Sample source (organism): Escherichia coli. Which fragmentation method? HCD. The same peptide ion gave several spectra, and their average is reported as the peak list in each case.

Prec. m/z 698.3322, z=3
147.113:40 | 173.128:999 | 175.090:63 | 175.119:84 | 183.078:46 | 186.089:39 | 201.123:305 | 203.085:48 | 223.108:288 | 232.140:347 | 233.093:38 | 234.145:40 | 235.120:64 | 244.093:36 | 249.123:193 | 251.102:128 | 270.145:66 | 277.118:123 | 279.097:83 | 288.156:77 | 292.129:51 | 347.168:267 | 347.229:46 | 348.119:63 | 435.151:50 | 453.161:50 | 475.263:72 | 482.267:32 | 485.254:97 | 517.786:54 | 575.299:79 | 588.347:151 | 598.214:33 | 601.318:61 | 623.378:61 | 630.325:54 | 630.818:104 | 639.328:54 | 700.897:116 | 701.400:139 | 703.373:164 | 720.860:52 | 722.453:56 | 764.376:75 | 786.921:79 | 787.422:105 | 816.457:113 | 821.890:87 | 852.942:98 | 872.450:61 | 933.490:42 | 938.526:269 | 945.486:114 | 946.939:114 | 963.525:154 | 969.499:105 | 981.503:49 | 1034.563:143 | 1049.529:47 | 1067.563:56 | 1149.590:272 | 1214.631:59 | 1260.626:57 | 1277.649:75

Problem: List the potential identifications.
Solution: TVSYDSYQN[+0.9840]AFIDLKN[+0.9840]GR
Assignment confidence: 99%
Lower-ranked matches: nothing close

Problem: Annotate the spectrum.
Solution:
m/z 175.119: y1 +R
m/z 232.140: y2 +G
m/z 347.168: y3 +N[+0.9840]
m/z 475.263: y4 +K
m/z 588.347: y5 +L
m/z 703.373: y6 +D
m/z 816.457: y7 +I
m/z 963.525: y8 +F
m/z 482.267: y8²⁺
m/z 1034.563: y9 +A
m/z 517.786: y9²⁺
m/z 1149.590: y10 +N[+0.9840]
m/z 575.299: y10²⁺
m/z 1277.649: y11 +Q
m/z 639.328: y11²⁺
m/z 720.860: y12²⁺ +Y
m/z 764.376: y13²⁺ +S
m/z 821.890: y14²⁺ +D
m/z 946.939: y16²⁺ +SY
m/z 201.123: b2 +TV
m/z 288.156: b3 +S
m/z 1260.626: y11-NH3
m/z 630.325: y11-H2O²⁺
m/z 630.818: y11-NH3²⁺
m/z 270.145: b3-H2O
m/z 173.128: a2
m/z 223.108: internal SY-CO
m/z 233.093: internal SY-H2O
m/z 244.093: internal QN[+0.9840]
m/z 251.102: internal SY
m/z 279.097: internal YD
m/z 292.129: internal YQ
m/z 453.161: internal SYDS

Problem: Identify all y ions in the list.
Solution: y1, y2, y3, y4, y5, y6, y7, y8, y9, y10, y11, y12, y13, y14 and y16.

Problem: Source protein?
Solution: ABC transporter arginine-binding protein 1 (artJ, P30860), residues 150 to 167.